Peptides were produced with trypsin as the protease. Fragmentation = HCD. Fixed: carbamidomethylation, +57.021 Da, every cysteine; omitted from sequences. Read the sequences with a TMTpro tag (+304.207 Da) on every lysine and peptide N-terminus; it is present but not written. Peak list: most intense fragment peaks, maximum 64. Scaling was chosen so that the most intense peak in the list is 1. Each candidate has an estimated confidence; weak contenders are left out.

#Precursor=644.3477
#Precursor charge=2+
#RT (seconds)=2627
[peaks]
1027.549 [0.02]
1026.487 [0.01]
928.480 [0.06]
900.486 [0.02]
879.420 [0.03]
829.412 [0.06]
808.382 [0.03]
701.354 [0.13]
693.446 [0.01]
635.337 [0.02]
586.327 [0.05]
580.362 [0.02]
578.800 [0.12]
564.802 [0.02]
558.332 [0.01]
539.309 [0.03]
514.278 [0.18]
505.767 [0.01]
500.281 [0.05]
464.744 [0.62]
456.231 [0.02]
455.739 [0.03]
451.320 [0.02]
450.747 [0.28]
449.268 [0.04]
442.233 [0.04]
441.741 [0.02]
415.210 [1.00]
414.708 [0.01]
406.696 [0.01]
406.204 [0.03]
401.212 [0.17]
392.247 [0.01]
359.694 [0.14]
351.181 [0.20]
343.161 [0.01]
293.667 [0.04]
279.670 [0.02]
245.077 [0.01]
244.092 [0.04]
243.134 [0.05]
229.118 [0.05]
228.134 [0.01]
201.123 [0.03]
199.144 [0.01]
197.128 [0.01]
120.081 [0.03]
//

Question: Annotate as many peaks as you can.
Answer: 392.247 is b1 +S; 449.268 is b2 +G; 586.327 is b3 +H; 701.354 is b4 +D; 351.181 is b4++; 829.412 is b5 +Q; 415.210 is b5++; 928.480 is b6 +V; 464.744 is b6++; 1027.549 is b7 +V; 514.278 is b7++; 578.800 is b8++ +E; 243.134 is y2-H2O; 879.420 is y8-NH3; 406.204 is b5-H2O++; 406.696 is b5-NH3++; 455.739 is b6-H2O++; 456.231 is b6-NH3++; 505.767 is b7-NH3++; 558.332 is a3; 900.486 is a6; 635.337 is precursor-H2O++; 199.144 is VV internal; 201.123 is VE-CO internal; 228.134 is QV internal; 229.118 is VE internal; 244.092 is DQ internal; 343.161 is DQV internal; 442.233 is DQVV internal

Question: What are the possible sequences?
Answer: {"SGHDQVVEL": 0.99}

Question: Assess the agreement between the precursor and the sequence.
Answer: The calculated value is m/z 644.3468, and the resulting error is +1.3 ppm.